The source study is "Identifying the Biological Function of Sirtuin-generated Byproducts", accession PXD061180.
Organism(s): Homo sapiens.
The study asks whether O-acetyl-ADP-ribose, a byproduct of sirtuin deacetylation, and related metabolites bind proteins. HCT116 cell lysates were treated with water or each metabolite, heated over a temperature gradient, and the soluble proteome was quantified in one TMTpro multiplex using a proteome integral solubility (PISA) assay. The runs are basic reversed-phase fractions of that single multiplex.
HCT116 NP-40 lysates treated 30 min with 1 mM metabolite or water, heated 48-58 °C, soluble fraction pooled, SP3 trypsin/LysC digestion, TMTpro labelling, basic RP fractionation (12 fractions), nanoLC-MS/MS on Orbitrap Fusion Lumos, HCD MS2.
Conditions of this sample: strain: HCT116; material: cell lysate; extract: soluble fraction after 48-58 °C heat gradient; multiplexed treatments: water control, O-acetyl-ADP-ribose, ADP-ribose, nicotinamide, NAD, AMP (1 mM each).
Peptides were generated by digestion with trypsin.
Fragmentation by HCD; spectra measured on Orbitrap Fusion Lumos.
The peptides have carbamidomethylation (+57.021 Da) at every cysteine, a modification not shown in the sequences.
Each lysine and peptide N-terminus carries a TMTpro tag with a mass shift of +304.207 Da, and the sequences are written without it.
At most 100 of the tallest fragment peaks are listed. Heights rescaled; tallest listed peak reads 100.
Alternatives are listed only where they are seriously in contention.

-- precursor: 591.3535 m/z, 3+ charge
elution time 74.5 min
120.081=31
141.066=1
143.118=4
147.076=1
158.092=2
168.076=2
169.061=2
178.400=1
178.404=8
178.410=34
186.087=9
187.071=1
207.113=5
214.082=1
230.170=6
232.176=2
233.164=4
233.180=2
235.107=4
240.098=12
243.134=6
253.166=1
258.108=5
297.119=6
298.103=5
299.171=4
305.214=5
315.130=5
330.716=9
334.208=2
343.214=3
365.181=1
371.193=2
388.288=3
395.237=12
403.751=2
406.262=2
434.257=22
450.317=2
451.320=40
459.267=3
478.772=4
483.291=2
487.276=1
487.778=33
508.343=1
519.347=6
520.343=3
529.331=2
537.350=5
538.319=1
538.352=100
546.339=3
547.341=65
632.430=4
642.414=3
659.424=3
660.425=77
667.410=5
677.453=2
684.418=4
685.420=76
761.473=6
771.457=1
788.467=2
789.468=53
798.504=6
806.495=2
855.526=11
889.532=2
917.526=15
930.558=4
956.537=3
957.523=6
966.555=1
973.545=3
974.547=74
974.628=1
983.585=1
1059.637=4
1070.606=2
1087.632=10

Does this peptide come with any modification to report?
Modifications to report: none.

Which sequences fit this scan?
EILEQGLFSK [99%]

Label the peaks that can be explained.
m/z 120.081: imm F
m/z 158.092: internal QG-CO
m/z 186.087: internal QG
m/z 207.113: internal FS-CO
m/z 235.107: internal FS
m/z 240.098: internal EQ-H2O
m/z 243.134: internal LE
m/z 258.108: internal EQ
m/z 297.119: internal EQG-H2O
m/z 299.171: internal QGL
m/z 305.214: tag ion
m/z 315.130: internal EQG
m/z 334.208: y3-H2O++
m/z 343.214: y3++
m/z 371.193: internal LEQ
m/z 406.262: a1
m/z 434.257: b1
m/z 451.320: y1
m/z 483.291: y6-H2O++
m/z 519.347: a2
m/z 520.343: y2-H2O
m/z 529.331: b2-H2O
m/z 538.352: y2
m/z 547.341: b2
m/z 632.430: a3
m/z 642.414: b3-H2O
m/z 660.425: b3
m/z 667.410: y3-H2O
m/z 685.420: y3
m/z 761.473: a4
m/z 771.457: b4-H2O
m/z 789.468: b4
m/z 798.504: y4
m/z 855.526: y5
m/z 889.532: a5
m/z 917.526: b5
m/z 956.537: b6-H2O
m/z 957.523: b6-NH3
m/z 966.555: y6-NH3
m/z 974.547: b6
m/z 983.585: y6
m/z 1059.637: a7
m/z 1070.606: b7-NH3
m/z 1087.632: b7

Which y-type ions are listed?
y1, y2, y3, y4, y5 and y6.

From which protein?
Protein HTATIP2 (HTATIP2, Q9BUP3), residues 37 to 46.

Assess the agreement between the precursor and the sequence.
theoretical_mz=591.3532; error=+0.6 ppm.

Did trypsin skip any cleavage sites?
None were missed.